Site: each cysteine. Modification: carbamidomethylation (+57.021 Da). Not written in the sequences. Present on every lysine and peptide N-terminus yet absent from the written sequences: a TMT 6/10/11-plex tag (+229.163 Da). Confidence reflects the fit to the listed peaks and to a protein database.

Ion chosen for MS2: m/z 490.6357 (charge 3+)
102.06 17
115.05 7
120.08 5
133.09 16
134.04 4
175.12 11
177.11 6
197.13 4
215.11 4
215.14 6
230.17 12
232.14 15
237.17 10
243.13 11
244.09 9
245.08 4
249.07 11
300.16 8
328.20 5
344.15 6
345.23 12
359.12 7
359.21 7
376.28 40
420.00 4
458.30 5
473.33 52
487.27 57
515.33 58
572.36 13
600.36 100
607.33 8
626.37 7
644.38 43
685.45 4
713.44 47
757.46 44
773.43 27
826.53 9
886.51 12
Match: EQLILEGLLGR - very strong, 99%
Mods: only the fixed ones
Formula: C63[13C]4H117N16[15N]O19
Monoisotopic mass: 1468.8816 Da
Intensity explained: 67%
Bond coverage: 9 of 10
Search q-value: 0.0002
Source protein: Protein deacetylase HDAC6 (Hdac6, A0A8I6GM68)
Location: 116-126
Protein's organism: Rattus norvegicus
Measured neutral mass: 1468.885 Da
Residues the ladder does not order: G7-L8
What each peak is:
102.06 → imm E
175.12 → y1
215.11 → y2-NH3
215.14 → internal LE-CO
230.17 → intact tag
232.14 → y2
243.13 → internal LE
300.16 → internal LEG
328.20 → y3-NH3
345.23 → y3
359.21 → b1
487.27 → b2
515.33 → y5
572.36 → a3
600.36 → b3
626.37 → y6-H2O
644.38 → y6
685.45 → a4
713.44 → b4
757.46 → y7
826.53 → b5

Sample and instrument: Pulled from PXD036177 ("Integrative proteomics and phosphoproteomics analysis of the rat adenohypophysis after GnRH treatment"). The specimen is from Rattus norvegicus. The protease used was trypsin. Acquired on Q Exactive HF with HCD.